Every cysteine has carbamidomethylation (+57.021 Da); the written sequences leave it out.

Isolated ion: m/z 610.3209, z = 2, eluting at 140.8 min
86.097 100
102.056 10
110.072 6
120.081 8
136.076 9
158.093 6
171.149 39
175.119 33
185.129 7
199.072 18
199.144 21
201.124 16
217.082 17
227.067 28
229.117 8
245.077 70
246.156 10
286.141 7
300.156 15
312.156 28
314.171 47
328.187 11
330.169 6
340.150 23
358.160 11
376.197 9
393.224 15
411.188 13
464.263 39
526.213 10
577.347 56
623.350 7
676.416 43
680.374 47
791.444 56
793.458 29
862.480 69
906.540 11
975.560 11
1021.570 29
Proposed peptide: EDIADVIAFAR 99%
PTMs: none; Calculated mass: 1218.6245 Da; Error: +2.3 ppm; Intensity explained: 71%; Backbone bonds with an ion: 9 of 10; Protein: Beta-hexosaminidase A (hex-1, Q22492); Protein's organism: Caenorhabditis elegans; Neutral mass: 1218.627 Da; Order taken from the database: E1-D2
Peak assignments:
86.097 100 Imm-L/I
102.056 10 a(1)
110.072 6 ?
120.081 8 Imm-F
136.076 9 ?
158.093 6 y(1)-NH3
171.149 39 ?
175.119 33 y(1)
185.129 7 internal-IA
199.072 18 ?
199.144 21 ?
201.124 16 internal-DI-CO
217.082 17 a(2)
227.067 28 b(2)-H2O
229.117 8 internal-DI
245.077 70 b(2)
246.156 10 y(2)
286.141 7 internal-ADV
300.156 15 internal-DIA
312.156 28 ?
314.171 47 ?
328.187 11 internal-DVI
330.169 6 a(3)
340.150 23 b(3)-H2O
358.160 11 b(3)
376.197 9 y(3)-NH3
393.224 15 y(3)
411.188 13 b(4)-H2O
464.263 39 y(4)
526.213 10 b(5)-H2O
577.347 56 y(5)
623.350 7 ?
676.416 43 y(6)
680.374 47 ?
791.444 56 y(7)
793.458 29 ?
862.480 69 y(8)
906.540 11 ?
975.560 11 y(9)
1021.570 29 ?
Apparently also in the isolation window: VVDLIGYIATR, 2+, precursor 610.36. Ions: 199.144: b(2), 314.171: b(3), 623.350: y(5), 680.374: y(6), 793.458: y(7), 906.540: y(8), 1021.570: y(9)

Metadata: Species in the dataset: Caenorhabditis elegans and Homo sapiens. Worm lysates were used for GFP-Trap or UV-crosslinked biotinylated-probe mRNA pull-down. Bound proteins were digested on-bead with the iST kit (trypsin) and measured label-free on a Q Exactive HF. enzyme=trypsin. The fragmentation method was HCD, and the measurements were made on Q Exactive HF.